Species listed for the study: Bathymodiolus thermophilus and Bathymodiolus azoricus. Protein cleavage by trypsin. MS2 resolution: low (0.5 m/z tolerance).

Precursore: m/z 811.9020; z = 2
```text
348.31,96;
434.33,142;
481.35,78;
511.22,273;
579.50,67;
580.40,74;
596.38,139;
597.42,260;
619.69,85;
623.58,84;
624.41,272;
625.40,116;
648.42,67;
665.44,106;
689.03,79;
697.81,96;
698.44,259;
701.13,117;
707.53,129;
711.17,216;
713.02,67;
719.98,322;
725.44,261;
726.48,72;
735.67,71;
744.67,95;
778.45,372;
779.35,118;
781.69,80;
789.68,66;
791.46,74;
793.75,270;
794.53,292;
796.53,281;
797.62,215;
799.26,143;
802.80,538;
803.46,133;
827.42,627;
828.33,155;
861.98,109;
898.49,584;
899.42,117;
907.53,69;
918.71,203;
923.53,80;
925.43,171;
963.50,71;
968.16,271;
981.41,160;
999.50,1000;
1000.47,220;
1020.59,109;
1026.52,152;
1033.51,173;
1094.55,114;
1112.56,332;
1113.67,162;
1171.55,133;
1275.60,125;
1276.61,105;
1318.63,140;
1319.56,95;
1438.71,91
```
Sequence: AIYYITAETYESAK, weak; else AIYYLTAETYESAK, weak
Peak labels (best match): y4 = 434.33; y5 +Y = 597.42; y6 +T = 698.44; y7 +E = 827.42; y8 +A = 898.49; y9 +T = 999.50; y10 +I = 1112.56; y11 +Y = 1275.60; y12 +Y = 1438.71; y12(2+) = 719.98; b3 +AIY = 348.31; b4 +Y = 511.22; b5 +I = 624.41; b6 +T = 725.44; b7 +A = 796.53; b8 +E = 925.43; b9 +T = 1026.52; b11 +YE = 1318.63; y5-NH3 = 580.40; y10-H2O = 1094.55; b7-H2O = 778.45; b8-H2O = 907.53; b10-H2O = 1171.55; a5 = 596.38; parent-H2O(2+) = 802.80; b5 isotope = 625.40; b6 isotope = 726.48; b7-H2O isotope = 779.35; y7 isotope = 828.33; y8 isotope = 899.42; y9 isotope = 1000.47; y10 isotope = 1113.67; y11 isotope = 1276.61; b11 isotope = 1319.56